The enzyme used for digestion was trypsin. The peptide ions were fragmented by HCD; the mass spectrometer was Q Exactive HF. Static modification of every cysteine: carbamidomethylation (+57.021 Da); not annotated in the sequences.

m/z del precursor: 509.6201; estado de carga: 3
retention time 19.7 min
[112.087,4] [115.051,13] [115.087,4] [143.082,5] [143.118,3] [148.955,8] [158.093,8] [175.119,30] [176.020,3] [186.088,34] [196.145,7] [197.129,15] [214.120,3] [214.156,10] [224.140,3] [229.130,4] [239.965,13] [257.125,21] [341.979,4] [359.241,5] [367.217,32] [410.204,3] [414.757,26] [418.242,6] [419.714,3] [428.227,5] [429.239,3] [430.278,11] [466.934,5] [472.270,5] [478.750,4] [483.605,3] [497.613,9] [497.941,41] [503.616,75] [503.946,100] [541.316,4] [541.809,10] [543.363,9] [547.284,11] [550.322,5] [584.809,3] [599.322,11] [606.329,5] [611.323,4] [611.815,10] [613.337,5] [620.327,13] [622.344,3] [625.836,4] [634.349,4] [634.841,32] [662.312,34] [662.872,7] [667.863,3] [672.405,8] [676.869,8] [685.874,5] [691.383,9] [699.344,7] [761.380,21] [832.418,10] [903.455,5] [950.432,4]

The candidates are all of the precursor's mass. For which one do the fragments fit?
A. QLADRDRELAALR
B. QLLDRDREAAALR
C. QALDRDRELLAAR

Answer: A

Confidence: firm, 99%
Annotation: 112.087 = imm(R-17) | 115.087 = internal AA-28 | 143.082 = internal AA | 158.093 = y1-17 | 175.119 = y1 | 214.156 = a2 | 224.140 = b2-18 | 359.241 = y3 | 410.204 = b4-18 | 414.757 = y7^2+ | 419.714 = b7-17^2+ | 428.227 = b7^2+ | 429.239 = y11^3+ | 430.278 = y4 | 466.934 = y12^3+ | 472.270 = y8^2+ | 503.616 = prec-18^3+ | 503.946 = prec-17^3+ | 541.316 = y9-18^2+ | 541.809 = y9-17^2+ | 543.363 = y5 | 550.322 = y9^2+ | 584.809 = b10^2+ | 599.322 = y10-17^2+ | 611.323 = b11-18^2+ | 611.815 = b11-17^2+ | 620.327 = b11^2+ | 634.349 = y11-18^2+ | 634.841 = y11-17^2+ | 667.863 = b12-18^2+ | 672.405 = y6 | 676.869 = b12^2+ | 691.383 = y12-17^2+ | 699.344 = b6